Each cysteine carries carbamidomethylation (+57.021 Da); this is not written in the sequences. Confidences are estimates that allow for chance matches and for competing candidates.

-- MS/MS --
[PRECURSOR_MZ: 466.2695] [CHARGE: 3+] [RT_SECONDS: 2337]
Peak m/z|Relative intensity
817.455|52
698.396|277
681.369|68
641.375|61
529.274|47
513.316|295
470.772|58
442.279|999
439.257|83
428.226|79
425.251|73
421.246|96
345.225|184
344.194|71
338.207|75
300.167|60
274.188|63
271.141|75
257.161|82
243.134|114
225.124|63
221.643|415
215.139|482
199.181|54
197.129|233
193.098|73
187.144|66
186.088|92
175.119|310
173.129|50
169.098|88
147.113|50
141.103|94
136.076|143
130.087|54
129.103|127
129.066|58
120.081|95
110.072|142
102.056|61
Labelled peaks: y1 175.119 | y2 274.188 | y3 345.225 | y4 442.279 | y4 2+ 221.643 | y5 513.316 | y5 2+ 257.161 | y6 641.375 | y7 698.396 | y8 2+ 470.772 | b2 243.134 | y4-NH3 425.251 | y7-NH3 681.369 | b2-H2O 225.124 | b3-H2O 338.207 | b4-H2O 439.257 | a1 102.056 | a2 215.139 | internal AP-CO 141.103 | internal AP 169.098 | internal GQ 186.088 | internal K(+114.04)G 300.167 | internal TK(+114.04) 344.194 | internal K(+114.04)GQ 428.226 | internal TK(+114.04)GQ 529.274
Leading candidate: ELLTK(+114.04)GQAPAVR
Probability correct: 99%
Modified residues: a diglycine remnant of ubiquitin on K5
Monoisotopic mass: 1395.7834 Da
Precursor mass error: +2.3 ppm
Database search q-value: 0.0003
Species: Homo sapiens
Order not fixed by the main ion series: E1-L2, L3-T4

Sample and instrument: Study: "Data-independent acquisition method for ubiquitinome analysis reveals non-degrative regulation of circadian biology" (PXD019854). The analysed material came from Homo sapiens. Recorded for this sample: strain: U2OS; material: cells; treatment: MG132 (proteasome inhibitor); dose: 10 µM; time: 4 h; medium: DMEM with 10% fetal bovine serum; extract: diGly (K-ε-GG) antibody enrichment; fraction: pool P2. Proteins were digested with trypsin. Precursors were fragmented using HCD; instrument: Q Exactive.